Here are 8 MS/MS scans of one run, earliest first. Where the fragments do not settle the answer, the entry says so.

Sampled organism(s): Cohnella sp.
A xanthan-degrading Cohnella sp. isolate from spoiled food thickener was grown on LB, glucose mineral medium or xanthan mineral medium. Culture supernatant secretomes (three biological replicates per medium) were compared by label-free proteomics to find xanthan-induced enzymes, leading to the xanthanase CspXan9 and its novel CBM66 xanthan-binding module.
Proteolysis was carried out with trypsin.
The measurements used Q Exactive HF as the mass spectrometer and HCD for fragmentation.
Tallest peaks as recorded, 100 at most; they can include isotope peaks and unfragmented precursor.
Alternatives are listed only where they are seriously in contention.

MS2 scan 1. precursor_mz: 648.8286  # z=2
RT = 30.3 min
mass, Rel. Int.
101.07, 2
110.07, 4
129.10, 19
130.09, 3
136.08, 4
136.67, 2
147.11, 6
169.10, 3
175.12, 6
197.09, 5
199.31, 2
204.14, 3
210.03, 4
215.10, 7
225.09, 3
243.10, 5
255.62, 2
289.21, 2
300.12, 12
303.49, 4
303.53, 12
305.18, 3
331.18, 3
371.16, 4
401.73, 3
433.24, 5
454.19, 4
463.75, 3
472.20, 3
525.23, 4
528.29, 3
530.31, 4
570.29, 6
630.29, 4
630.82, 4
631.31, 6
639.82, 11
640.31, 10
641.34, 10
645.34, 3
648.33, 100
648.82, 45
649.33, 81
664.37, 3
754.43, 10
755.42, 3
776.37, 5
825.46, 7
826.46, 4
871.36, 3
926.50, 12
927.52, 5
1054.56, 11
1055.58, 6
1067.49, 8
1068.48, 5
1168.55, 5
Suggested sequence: [+42.0106]-AEGATAIAHGATGK, 0.90
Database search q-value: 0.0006
Annotation:
  110.07 imm. H
  129.10 y1-H2O
  130.09 y1-NH3
  147.11 y1
  204.14 y2
  215.10 a2
  225.09 b2-H2O
  243.10 b2
  300.12 b3
  305.18 y3
  371.16 b4
  433.24 y5
  454.19 b5-H2O
  463.75 y10^2
  472.20 b5
  525.23 b6-H2O
  570.29 y6
  639.82 p-H2O^2
  640.31 p-NH3^2
  641.34 y7
  754.43 y8
  755.42 y8 M+1
  825.46 y9
  826.46 y9 M+1
  926.50 y10
  1054.56 y12

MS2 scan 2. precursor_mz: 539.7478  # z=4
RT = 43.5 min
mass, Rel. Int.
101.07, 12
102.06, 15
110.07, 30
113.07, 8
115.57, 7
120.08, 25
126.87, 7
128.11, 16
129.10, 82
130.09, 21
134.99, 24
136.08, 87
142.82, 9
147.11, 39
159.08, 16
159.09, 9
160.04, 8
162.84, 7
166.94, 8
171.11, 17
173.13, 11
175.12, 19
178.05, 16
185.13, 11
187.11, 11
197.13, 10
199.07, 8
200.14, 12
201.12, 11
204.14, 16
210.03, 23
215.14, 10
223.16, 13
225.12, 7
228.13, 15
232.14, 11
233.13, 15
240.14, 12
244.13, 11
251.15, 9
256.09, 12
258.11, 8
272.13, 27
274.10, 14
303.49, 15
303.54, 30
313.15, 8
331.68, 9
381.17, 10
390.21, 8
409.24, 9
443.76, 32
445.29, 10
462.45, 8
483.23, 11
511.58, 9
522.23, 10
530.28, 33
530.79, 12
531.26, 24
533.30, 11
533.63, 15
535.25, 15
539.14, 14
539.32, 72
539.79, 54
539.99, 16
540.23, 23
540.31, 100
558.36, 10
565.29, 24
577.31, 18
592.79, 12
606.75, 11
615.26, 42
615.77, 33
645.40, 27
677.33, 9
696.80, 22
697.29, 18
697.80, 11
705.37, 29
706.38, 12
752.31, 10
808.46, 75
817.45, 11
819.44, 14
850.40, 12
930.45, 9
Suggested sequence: GWHIAPTYGEDNHDATWGK via the M+1 peak, 0.99
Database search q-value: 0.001
Annotation:
  102.06 imm. E
  110.07 imm. H
  129.10 y1-H2O
  130.09 y1-NH3
  136.08 imm. Y
  147.11 y1
  159.09 imm. W
  187.11 y2-NH3
  204.14 y2
  331.68 b6^2
  381.17 b3
  390.21 y3
  483.23 b9-H2O^2
  522.23 y9^2
  535.25 p-NH3^4
  565.29 b5
  606.75 y11-NH3^2
  615.26 y11^2
  615.77 y11^2 M+1
  677.33 y6
  696.80 y12^2
  697.29 y12^2 M+1

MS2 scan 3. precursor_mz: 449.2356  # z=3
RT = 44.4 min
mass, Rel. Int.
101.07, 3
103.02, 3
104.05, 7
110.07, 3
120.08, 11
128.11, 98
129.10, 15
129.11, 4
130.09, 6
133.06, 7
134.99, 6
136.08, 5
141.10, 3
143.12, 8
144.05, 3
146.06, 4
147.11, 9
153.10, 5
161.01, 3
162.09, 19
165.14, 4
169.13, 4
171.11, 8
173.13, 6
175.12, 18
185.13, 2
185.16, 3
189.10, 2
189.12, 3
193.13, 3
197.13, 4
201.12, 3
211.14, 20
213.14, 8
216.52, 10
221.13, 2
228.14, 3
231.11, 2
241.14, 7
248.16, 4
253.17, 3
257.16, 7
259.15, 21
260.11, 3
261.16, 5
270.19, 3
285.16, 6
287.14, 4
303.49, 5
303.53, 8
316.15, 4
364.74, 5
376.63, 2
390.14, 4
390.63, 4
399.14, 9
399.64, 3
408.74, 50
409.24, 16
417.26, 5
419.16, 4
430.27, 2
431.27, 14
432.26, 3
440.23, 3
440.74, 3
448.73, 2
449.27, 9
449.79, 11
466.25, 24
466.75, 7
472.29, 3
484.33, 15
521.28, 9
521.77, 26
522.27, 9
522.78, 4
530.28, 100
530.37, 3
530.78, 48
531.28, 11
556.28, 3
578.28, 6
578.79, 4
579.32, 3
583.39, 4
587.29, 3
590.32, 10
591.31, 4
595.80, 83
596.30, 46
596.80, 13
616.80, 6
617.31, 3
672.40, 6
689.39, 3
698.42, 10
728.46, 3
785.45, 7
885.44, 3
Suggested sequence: [+42.0106]-LMQDSGLRVER, 0.85
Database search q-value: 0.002
Annotation:
  101.07 imm. Q
  104.05 imm. M
  128.11 a1
  129.11 a1 M+1
  143.12 internal GL-CO
  171.11 internal GL
  175.12 y1
  259.15 a2
  260.11 internal MQ
  270.19 internal LR
  287.14 b2
  408.74 y7^2
  409.24 y7^2 M+1
  466.25 y8^2
  466.75 y8^2 M+1
  521.28 y9-H2O^2
  521.77 b9^2
  522.27 b9^2 M+1
  522.78 b9^2 M+2
  530.28 y9^2
  530.78 y9^2 M+1
  531.28 y9^2 M+2
  587.29 y10-NH3^2
  595.80 y10^2
  596.30 y10^2 M+1
  596.80 y10^2 M+2
  672.40 y5

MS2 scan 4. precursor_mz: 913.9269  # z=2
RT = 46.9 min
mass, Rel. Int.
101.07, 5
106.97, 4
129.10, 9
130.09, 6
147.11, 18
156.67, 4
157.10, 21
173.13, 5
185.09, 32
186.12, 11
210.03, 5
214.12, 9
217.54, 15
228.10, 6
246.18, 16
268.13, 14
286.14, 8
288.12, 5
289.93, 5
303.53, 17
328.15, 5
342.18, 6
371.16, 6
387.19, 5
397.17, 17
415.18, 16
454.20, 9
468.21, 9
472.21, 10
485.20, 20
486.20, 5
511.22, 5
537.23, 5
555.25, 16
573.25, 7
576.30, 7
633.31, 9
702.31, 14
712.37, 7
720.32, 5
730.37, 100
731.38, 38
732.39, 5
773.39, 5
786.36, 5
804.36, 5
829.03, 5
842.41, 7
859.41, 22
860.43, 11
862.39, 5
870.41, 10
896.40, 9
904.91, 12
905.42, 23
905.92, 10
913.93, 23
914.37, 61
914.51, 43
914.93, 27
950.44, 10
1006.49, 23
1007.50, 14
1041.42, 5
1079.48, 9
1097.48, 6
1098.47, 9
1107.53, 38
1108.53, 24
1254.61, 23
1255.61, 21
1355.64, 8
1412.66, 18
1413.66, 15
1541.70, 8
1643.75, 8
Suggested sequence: unassigned

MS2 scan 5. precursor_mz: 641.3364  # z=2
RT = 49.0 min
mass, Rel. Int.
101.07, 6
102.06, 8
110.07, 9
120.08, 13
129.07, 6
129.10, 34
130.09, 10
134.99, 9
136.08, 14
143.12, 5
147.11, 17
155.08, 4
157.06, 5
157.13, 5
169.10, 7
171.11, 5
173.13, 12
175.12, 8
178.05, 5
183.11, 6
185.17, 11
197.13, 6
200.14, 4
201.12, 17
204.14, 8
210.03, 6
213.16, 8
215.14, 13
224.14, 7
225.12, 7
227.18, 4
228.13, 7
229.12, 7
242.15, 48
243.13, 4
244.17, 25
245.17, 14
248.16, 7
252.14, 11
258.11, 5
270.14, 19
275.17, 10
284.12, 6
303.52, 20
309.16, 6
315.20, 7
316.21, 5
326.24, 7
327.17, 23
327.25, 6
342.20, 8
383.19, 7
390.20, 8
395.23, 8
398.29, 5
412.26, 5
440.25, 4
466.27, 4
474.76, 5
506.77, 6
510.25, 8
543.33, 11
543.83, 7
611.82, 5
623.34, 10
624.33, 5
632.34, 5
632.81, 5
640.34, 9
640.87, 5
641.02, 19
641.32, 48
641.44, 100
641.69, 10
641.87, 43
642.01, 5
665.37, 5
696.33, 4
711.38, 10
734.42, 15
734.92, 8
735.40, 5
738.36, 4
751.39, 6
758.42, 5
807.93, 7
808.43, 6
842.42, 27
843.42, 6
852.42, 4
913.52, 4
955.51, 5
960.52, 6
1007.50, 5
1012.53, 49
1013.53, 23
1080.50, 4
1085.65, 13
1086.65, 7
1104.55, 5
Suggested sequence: [+42.0106]-NIGIMAHIDAGK, 0.85
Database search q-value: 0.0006
Annotation:
  110.07 imm. H
  129.07 a1
  129.10 y1-H2O
  130.09 y1-NH3
  147.11 y1
  157.06 b1
  204.14 y2
  242.15 a2
  252.14 b2-H2O
  270.14 b2
  275.17 y3
  309.16 b3-H2O
  327.17 b3
  390.20 y4
  412.26 a4
  440.25 b4
  506.77 y10^2
  624.33 b6-H2O
  632.34 p-H2O^2
  632.81 p-NH3^2
  711.38 y7
  842.42 y8
  843.42 y8 M+1
  955.51 y9
  1007.50 b9
  1012.53 y10
  1013.53 y10 M+1

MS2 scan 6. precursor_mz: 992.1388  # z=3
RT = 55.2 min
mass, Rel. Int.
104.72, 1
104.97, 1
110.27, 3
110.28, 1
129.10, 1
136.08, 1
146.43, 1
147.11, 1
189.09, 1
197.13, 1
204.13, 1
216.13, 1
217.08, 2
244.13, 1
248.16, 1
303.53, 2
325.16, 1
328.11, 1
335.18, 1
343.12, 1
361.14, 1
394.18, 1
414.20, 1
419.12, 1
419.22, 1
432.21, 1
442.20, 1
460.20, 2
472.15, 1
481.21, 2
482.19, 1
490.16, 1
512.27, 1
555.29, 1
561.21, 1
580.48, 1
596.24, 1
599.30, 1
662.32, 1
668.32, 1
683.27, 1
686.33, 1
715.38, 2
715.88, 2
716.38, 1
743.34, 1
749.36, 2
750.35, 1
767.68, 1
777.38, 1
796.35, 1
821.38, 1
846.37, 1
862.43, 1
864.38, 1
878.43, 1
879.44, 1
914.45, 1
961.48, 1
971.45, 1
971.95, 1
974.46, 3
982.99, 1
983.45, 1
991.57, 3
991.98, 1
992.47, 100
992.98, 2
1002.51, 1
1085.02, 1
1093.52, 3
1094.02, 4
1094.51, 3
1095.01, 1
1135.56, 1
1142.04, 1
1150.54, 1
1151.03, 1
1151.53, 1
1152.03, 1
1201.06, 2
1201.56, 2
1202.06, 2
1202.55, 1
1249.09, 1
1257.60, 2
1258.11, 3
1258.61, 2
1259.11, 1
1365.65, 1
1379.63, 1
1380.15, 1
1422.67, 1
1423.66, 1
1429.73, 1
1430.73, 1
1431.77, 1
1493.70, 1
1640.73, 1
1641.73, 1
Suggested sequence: SESGVITNPFSLTPDHHVYDAEELMGK via the M+1 peak, 0.99
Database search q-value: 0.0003
Annotation:
  129.10 y1-H2O
  136.08 imm. Y
  147.11 y1
  189.09 a2
  204.13 y2
  217.08 b2
  244.13 internal SGV
  335.18 y3
  343.12 b4-H2O
  361.14 b4
  432.21 a5
  442.20 b5-H2O
  460.20 b5
  777.38 y7
  971.45 y17^2
  971.95 y17^2 M+1
  1093.52 y19^2
  1094.02 y19^2 M+1
  1094.51 y19^2 M+2
  1095.01 y19^2 M+3
  1150.54 y20^2
  1151.03 y20^2 M+1
  1151.53 y20^2 M+2
  1152.03 y20^2 M+3
  1201.06 y21^2
  1201.56 y21^2 M+1
  1202.06 y21^2 M+2
  1202.55 y21^2 M+3
  1249.09 y22-NH3^2
  1257.60 y22^2
  1258.11 y22^2 M+1
  1258.61 y22^2 M+2
  1259.11 y22^2 M+3
  1640.73 y14
  1641.73 y14 M+1

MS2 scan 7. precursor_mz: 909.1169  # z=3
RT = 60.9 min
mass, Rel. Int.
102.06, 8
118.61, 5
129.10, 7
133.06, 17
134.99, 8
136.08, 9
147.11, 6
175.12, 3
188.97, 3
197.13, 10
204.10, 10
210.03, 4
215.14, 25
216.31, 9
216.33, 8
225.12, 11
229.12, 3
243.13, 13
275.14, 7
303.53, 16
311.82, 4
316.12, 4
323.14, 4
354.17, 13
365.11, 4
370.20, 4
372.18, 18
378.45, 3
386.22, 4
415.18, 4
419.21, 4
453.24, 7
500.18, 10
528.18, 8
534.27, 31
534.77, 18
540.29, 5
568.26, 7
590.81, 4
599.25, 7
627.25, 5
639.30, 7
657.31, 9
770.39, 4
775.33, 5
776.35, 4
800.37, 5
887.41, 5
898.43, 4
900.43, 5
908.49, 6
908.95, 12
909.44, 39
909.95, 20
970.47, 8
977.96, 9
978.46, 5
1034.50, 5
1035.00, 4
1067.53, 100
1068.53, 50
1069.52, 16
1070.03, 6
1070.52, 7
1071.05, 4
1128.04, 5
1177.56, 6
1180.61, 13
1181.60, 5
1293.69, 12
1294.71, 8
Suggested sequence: EIEVDAIC[+57.0215]DGETVLIPGIMEHVER via the M+1 peak, 0.90
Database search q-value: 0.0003
Annotation:
  102.06 a1
  175.12 y1
  215.14 a2
  225.12 b2-H2O
  229.12 internal EV
  243.13 b2
  354.17 b3-H2O
  372.18 b3
  415.18 internal EVDA
  453.24 b4-H2O
  534.27 y9^2
  534.77 y9^2 M+1
  540.29 y4
  568.26 b5-H2O
  590.81 y10^2
  639.30 b6-H2O
  657.31 b6
  770.39 b7
  800.37 y6
  970.47 y8
  977.96 y17^2
  978.46 y17^2 M+1
  1034.50 y18^2
  1035.00 y18^2 M+1
  1067.53 y9
  1068.53 y9 M+1
  1180.61 y10
  1293.69 y11

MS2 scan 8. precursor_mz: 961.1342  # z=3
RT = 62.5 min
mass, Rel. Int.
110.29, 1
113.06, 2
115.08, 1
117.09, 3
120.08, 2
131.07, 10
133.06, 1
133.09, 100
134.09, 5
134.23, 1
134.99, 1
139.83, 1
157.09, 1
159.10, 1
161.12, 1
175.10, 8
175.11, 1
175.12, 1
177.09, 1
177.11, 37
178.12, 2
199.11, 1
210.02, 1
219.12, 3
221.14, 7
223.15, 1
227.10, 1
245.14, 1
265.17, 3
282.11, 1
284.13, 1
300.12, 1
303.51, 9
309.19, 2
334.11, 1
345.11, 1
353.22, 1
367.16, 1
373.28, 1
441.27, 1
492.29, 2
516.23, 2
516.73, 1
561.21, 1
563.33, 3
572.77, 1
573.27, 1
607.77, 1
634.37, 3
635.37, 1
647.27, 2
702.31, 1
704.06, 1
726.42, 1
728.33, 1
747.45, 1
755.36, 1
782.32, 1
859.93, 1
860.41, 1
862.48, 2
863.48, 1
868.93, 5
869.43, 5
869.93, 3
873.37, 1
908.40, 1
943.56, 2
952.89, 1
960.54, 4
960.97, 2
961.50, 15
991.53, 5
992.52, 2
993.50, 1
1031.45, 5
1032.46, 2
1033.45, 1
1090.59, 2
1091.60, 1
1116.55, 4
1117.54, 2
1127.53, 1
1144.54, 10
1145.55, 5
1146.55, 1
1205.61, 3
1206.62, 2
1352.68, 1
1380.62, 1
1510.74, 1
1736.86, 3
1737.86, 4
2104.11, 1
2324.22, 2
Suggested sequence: FADRPDASGNIPEGTFDVEDLAAGFIR via the M+1 peak, 0.99
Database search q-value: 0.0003
Annotation:
  120.08 imm. F
  175.12 y1
  284.13 internal PDA
  492.29 y4
  516.23 b10^2
  516.73 b10^2 M+1
  563.33 y5
  572.77 b11^2
  573.27 b11^2 M+1
  634.37 y6
  635.37 y6 M+1
  647.27 internal PEGTFD
  702.31 b6
  747.45 y7
  859.93 y16-H2O^2
  860.41 y16-NH3^2
  862.48 y8
  863.48 y8 M+1
  868.93 y16^2
  869.43 y16^2 M+1
  869.93 y16^2 M+2
  991.53 y9
  1031.45 b10
  1032.46 b10 M+1
  1090.59 y10
  1091.60 y10 M+1
  1116.55 a11
  1117.54 a11 M+1
  1144.54 b11
  1145.55 b11 M+1
  1146.55 b11 M+2
  1205.61 y11
  1206.62 y11 M+1
  1352.68 y12
  1510.74 y14
  1736.86 y16
  1737.86 y16 M+1